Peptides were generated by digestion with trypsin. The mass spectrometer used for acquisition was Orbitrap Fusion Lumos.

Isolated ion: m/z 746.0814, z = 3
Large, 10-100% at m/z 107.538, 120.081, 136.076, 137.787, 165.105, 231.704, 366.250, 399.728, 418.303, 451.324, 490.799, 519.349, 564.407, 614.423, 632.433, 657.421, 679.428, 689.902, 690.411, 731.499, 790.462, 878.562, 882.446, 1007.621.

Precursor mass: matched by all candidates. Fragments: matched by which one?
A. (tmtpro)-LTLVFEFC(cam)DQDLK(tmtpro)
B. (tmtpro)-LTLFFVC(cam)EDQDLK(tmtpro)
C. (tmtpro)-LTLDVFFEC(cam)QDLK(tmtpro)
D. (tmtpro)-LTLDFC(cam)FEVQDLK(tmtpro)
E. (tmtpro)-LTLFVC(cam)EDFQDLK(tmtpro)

The answer is A.

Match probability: 99%
Peak annotations: 120.081: imm F, 731.499: b4, 632.433: b3, 451.324: y1, 564.407: y2, 418.303: b1, 519.349: b2, 1007.621: b6, 878.562: b5, 679.428: y3, 614.423: b3-H2O, 790.462: y4-NH3